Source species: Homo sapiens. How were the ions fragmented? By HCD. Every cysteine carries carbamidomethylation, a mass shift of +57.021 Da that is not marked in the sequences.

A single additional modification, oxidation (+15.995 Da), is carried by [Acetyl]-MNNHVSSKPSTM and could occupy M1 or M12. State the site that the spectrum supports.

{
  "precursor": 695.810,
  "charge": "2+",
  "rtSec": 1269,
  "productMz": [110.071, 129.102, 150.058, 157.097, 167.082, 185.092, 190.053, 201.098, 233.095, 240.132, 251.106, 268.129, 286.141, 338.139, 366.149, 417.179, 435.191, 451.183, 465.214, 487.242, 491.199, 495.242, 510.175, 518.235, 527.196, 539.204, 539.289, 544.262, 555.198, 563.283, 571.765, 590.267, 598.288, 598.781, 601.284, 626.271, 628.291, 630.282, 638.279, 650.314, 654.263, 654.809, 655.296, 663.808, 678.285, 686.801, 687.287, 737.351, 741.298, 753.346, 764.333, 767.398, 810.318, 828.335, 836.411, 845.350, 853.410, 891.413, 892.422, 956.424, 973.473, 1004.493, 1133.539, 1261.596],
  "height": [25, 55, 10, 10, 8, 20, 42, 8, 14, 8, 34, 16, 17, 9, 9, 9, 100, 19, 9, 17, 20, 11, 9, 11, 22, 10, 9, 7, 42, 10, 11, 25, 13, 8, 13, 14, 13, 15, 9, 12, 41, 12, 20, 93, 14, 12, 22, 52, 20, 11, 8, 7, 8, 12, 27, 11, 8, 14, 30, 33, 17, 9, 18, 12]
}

A fit to y4+ at 435.191, b4+ at 555.198 and y7+ at 737.351 is obtained with M1 and not with M12. M1 bears the modification, and the peptide is [Acetyl]-M[Oxidation]NNHVSSKPSTM.

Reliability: very high, 99%
Peak identities:
y1+ +M: 150.058
y2+ +T: 251.106
y3+ +S: 338.139
y4+ +P: 435.191
y5+ +K: 563.283
y6+ +S: 650.314
y7+ +S: 737.351
y8+ +V: 836.411
y9+ +H: 973.473
y9++: 487.242
y10++ +N: 544.262
y11++ +N: 601.284
b1+ +[Acetyl]-M[Oxidation]: 190.053
b4+ +NNH: 555.198
b5+ +V: 654.263
b6+ +S: 741.298
b7+ +S: 828.335
b8+ +K: 956.424
y2-H2O+: 233.095
y4-H2O+: 417.179
b4-CH4SO+: 491.199
b5-CH4SO+: 590.267
b7-CH4SO+: 764.333
b7-H2O+: 810.318
b8-CH4SO+: 892.422
b9-H2O++: 518.235
a5+: 626.271
p-CH4SO++: 663.808
p-H2O++: 686.801
p-NH3++: 687.287
PS-CO internal: 157.097
PS-H2O internal: 167.082
PS internal: 185.092
PST-H2O internal: 268.129
PST internal: 286.141
NNH internal: 366.149
immonium H: 110.071